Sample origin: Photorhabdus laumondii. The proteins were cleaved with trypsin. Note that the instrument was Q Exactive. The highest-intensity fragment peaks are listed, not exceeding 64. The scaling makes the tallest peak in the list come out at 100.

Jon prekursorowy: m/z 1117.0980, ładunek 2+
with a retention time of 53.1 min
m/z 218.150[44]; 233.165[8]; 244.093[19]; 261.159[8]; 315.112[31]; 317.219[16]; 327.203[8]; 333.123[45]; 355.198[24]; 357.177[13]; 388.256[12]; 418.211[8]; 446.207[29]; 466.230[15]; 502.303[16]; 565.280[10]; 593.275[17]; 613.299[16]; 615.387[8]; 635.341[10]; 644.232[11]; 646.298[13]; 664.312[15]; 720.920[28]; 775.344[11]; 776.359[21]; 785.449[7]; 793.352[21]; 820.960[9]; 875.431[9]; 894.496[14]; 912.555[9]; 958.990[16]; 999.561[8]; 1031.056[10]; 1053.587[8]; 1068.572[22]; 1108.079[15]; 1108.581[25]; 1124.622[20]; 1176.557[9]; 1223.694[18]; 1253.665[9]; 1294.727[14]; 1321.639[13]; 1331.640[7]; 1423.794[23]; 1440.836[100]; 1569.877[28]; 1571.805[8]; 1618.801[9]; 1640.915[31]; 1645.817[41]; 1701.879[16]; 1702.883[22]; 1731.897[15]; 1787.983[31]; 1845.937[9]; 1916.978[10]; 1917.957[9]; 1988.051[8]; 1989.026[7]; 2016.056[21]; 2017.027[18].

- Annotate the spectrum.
  y2+ = 218.150; y3+ = 317.219; y4+ = 388.256; y5+ = 502.303; y6+ = 615.387; y9+ = 912.555; y13+ = 1440.836; y13++ = 720.920; y14+ = 1569.877; y14++ = 785.449; y15+ = 1640.915; y15++ = 820.960; y16+ = 1787.983; y16++ = 894.496; y18++ = 1031.056; b3+ = 333.123; b4+ = 446.207; b5+ = 593.275; b6+ = 664.312; b7+ = 793.352; b11+ = 1321.639; b14+ = 1618.801; b15+ = 1731.897; b16+ = 1845.937; b17+ = 1916.978; b17++ = 958.990; b18+ = 2016.056; b3-H2O+ = 315.112; b6-H2O+ = 646.298; b7-H2O+ = 775.344; a4+ = 418.211; a5+ = 565.280; a18+ = 1988.051; parent-NH3++ = 1108.581; int IF-CO = 233.165; int IF = 261.159; int VIN = 327.203; b17+ isotope = 1917.957; a18+ isotope = 1989.026; b18+ isotope = 2017.027

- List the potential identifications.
  * ATC(cam)IFAEPQFRPTVINAVAK (firm, 99%)

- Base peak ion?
  Ion: y13+. m/z: 1440.836. Corresponds to the last 13 residues (PQFRPTVINAVAK), charge 1+.

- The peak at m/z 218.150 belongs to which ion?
  The ion y2+ accounts for m/z 218.150: the last 2 residues (AK), charge 1+.

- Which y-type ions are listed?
  y2, y3, y4, y5, y6, y9, y13, y14, y15, y16 and y18.